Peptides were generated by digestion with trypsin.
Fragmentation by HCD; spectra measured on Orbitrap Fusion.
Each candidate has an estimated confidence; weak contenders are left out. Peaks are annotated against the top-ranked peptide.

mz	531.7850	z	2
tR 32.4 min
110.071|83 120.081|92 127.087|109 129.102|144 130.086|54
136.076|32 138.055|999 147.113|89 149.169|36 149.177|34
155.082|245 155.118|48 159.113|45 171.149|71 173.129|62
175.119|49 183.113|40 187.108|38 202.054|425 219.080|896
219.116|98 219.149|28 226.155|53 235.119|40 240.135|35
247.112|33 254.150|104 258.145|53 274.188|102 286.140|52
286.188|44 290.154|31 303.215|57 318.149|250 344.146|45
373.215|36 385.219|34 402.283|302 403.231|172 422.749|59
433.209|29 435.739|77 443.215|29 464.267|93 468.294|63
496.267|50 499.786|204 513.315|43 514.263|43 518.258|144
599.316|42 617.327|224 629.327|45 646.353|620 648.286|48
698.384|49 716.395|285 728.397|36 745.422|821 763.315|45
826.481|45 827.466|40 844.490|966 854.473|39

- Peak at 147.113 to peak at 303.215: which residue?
  Here the gap is 156.102, a match for arginine (R) with its residue mass of 156.101.

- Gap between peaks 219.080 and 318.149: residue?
  Measured gap 99.069 versus residue mass 99.068: a match to valine (V).

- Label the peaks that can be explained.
  129.102 (y1-H2O) | 130.086 (y1-NH3) | 147.113 (y1) | 155.082 (b2-CH4SO) | 219.080 (b2) | 219.116 (internal-M(ox)V-CO) | 247.112 (internal-M(ox)V) | 254.150 (b3-CH4SO) | 286.188 (y2-NH3) | 290.154 (a3) | 303.215 (y2) | 318.149 (b3) | 344.146 (internal-VDE) | 373.215 (y6^2) | 385.219 (internal-EVR) | 402.283 (y3) | 422.749 (y7^2) | 443.215 (internal-VVDE) | 464.267 (y8-CH4SO^2) | 496.267 (y8^2) | 499.786 (p-CH4SO^2) | 513.315 (y4-H2O) | 629.327 (y5-NH3) | 646.353 (y5) | 728.397 (y6-NH3) | 745.422 (y6) | 826.481 (y7-H2O) | 827.466 (y7-NH3) | 844.490 (y7)

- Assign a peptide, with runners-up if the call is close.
  - AM(ox)VVDEVRK [0.99]

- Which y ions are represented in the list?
  y1, y2, y3, y5, y6, y7 and y8.

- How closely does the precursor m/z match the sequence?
  The m/z calculates to 531.7842, so the error is +1.4 ppm.

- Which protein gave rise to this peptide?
  Outer membrane autotransporter barrel domain protein (HMPREF0397_0489, D5RBA4), residues 420 to 428.

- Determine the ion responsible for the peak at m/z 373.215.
  m/z 373.215 represents y6^2, namely the last 6 residues (VDEVRK), charge 2+.